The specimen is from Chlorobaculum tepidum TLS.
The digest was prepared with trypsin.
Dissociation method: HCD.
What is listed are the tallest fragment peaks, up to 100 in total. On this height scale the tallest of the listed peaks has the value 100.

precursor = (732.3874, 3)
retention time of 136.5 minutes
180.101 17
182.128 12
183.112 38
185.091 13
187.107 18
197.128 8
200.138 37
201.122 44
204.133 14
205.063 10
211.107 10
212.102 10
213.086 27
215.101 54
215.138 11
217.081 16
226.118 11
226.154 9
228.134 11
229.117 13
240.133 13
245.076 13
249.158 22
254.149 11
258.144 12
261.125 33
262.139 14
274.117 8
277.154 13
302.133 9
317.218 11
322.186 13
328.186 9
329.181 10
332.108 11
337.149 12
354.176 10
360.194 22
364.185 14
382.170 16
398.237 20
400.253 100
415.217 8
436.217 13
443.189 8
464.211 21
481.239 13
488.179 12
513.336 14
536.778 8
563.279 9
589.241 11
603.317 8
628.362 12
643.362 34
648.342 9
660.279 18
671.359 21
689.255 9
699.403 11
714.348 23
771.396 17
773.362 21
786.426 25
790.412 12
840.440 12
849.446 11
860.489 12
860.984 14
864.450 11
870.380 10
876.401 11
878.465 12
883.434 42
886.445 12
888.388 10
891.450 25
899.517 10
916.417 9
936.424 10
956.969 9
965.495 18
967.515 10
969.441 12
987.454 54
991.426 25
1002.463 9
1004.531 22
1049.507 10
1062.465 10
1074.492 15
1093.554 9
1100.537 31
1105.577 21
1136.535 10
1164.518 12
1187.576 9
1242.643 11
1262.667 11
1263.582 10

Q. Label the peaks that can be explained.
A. 262.139 (y(2)) | 464.211 (y(3)) | 563.279 (y(4)) | 790.412 (y(6)) | 891.450 (y(7)) | 1004.531 (y(8)) | 1105.577 (y(9)) | 1242.643 (y(10)) | 771.396 (y(13)²⁺) | 849.446 (y(15)²⁺) | 228.134 (b(2)) | 967.515 (b(18)²⁺) | 648.342 (y(11)-H2O²⁺) | 840.440 (y(15)-H2O²⁺) | 211.107 (b(2)-NH3) | 382.170 (b(4)-NH3) | 481.239 (b(5)-NH3) | 864.450 (b(9)-H2O) | 536.778 (b(11)-H2O²⁺) | 200.138 (a(2))

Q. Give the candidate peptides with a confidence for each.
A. QVGNVGVLDAHTLTVQVW[Oxidation]DK, probability 90%

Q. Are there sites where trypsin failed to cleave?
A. No, none.

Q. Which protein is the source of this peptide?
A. Ribosome-recycling factor (frr, Q8KC49), residues 54 to 73.

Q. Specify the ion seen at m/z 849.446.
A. m/z 849.446 is due to y(15)²⁺, that is, the last 15 residues (GVLDAHTLTVQVWDK), charge 2+.

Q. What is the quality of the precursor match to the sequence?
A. The error is +1.0 ppm relative to the theoretical m/z of 732.3867.